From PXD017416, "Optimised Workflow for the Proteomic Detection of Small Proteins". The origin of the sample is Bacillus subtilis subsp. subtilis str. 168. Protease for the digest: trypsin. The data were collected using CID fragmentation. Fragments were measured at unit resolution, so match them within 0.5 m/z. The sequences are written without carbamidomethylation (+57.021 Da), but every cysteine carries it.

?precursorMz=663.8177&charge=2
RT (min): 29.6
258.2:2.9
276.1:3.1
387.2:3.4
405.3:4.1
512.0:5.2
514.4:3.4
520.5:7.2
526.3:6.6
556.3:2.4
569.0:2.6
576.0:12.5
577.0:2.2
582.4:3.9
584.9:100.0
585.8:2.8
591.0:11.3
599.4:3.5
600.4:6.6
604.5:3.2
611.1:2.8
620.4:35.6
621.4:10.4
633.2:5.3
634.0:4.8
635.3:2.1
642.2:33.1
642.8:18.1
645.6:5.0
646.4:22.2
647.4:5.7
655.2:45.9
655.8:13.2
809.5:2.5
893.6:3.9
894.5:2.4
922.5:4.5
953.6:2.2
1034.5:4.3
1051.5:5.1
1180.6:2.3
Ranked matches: {"[Carbamyl]-DERVEHLEEK": "75%"}
Observed mass: 1325.621 Da
Fragment assignments: 584.9 [y9++] | 576.0 [y9-H2O++] | 591.0 [b9++] | 520.5 [y8++] | 526.3 [b4-NH3] | 1051.5 [b8] | 922.5 [b7] | 1034.5 [b8-NH3] | 405.3 [y3] | 387.2 [y3-H2O] | 276.1 [y2] | 258.2 [y2-H2O] | 809.5 [b6] | 1180.6 [b9]